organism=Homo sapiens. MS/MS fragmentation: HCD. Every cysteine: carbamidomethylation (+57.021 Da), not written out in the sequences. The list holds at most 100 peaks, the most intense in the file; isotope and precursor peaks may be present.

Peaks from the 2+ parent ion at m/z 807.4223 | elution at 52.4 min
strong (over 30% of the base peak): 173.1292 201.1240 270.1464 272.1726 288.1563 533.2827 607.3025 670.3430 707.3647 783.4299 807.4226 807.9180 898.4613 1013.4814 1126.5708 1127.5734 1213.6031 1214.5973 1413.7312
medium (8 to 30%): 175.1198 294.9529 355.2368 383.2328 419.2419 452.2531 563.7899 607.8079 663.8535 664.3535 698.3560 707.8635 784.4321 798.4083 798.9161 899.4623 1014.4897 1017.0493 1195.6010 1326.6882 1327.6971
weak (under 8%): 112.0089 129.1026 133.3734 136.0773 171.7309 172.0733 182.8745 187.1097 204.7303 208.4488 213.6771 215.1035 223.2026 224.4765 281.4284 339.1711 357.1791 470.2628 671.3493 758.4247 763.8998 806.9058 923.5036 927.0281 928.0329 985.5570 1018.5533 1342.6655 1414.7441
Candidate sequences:
1) SLSLSLDDLHNFPR - 99%
Molecular formula: C71H112N20O23
Precursor error: +5.7 ppm
Matched intensity: 88%
Backbone bonds with an ion: 13 of 13
Organism: Homo sapiens
Labelled peaks: 1213.60: y10 | 807.42: precursor++ | 1013.48: y8 | 173.13: a2 | 270.15: b3-H2O | 288.16: b3 | 201.12: b2 | 670.34: y5 | 783.43: y6 | 1126.57: y9 | 807.92: precursor++ iso1 | 1214.60: y10 iso1 | 272.17: y2 | 607.30: y10++ | 898.46: y7 | 1413.73: y12 | 533.28: y4 | 1127.57: y9 iso1 | 707.36: y12++ | 1014.49: y8 iso1 | 784.43: y6 iso1 | 419.24: y3 | 383.23: b4-H2O | 707.86: y12++ iso1 | 1195.60: b11 | 664.35: y11++ iso1 | 607.81: y10++ iso1 | 563.79: y9++ | 798.92: precursor-NH3++ | 663.85: y11++ | 899.46: y7 iso1 | 698.36: y12-H2O++ | 175.12: y1 | 1326.69: y11 | 798.41: precursor-H2O++ | 470.26: b5-H2O | 671.35: y5 iso1 | 1342.67: b12 | 1414.74: y12 iso1 | 763.90: y13++